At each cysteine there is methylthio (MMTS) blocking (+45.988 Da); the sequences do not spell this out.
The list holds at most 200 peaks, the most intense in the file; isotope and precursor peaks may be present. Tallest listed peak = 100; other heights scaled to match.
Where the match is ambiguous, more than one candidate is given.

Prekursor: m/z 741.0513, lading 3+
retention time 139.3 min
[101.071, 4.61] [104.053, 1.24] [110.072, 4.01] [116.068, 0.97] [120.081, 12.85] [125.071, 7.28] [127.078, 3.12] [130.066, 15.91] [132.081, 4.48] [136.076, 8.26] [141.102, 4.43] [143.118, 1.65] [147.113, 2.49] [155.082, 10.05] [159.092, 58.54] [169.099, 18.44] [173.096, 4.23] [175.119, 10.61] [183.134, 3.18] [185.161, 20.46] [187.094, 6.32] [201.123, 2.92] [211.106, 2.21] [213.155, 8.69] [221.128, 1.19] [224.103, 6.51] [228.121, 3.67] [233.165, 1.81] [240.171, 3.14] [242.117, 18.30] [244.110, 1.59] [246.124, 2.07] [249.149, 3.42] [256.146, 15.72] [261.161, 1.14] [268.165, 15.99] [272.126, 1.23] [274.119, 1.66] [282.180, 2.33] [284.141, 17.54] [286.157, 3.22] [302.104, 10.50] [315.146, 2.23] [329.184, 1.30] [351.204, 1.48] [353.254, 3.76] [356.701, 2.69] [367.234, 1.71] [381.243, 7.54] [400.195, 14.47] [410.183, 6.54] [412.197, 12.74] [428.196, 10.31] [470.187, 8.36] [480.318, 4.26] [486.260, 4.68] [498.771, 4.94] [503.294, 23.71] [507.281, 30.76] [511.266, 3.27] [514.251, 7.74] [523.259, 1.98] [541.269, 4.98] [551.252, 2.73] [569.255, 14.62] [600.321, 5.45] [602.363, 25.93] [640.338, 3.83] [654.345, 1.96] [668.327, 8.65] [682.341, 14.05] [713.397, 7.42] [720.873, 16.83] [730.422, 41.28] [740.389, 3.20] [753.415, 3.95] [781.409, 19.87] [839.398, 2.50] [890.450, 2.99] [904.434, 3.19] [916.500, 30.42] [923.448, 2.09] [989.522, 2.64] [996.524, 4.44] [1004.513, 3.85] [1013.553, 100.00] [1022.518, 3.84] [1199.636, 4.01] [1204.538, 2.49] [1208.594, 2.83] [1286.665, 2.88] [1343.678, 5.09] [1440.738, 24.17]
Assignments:
1013.553: y8
159.092: imm. W
730.422: y6
507.281: y8 2+
916.500: y7
602.363: y5
1440.738: y12
503.294: y4
781.409: b8
284.141: WP internal
720.873: y12 2+
268.165: PAV internal
256.146: WP-CO internal
682.341: b7
412.197: PWQ internal
175.119: y1
428.196: PGSW internal
155.082: PG internal
514.251: b5
713.397: y6-NH3
600.321: y9 2+
1343.678: y11
498.771: y8-NH3 2+
101.071: imm. Q
996.524: y8-NH3
1199.636: y9
753.415: a8
1004.513: b11-H2O
1022.518: b11
511.266: PWQV internal
201.123: SL internal
1286.665: y10
1208.594: b12
315.146: WQ internal
246.124: SW-CO internal
654.345: a7
274.119: SW internal
329.184: SLQ internal
272.126: VN(+0.98)G internal
Potential peptides:
1) IVN(+0.98)GEPAVPGSWPWQVSLQR, probability 95%
Modified residues: deamidation on N3
Formula: C102H153N27O29
Error: -0.3 ppm
Cleavages seen: 12 of 19
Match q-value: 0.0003
Protein match: chymotrypsin (LOC121106428, H9KYN7)
Residues: 40-59
Protein's organism: Gallus gallus
Precursor neutral mass: 2220.132 Da
Order taken from the database: I1-E5, P6-A7, S17-Q19

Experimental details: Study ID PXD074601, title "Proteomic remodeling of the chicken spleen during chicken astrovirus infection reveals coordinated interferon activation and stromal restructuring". The sample material stems from Gallus gallus. Enzymatic digestion was performed using trypsin. Instrument used: Q Exactive.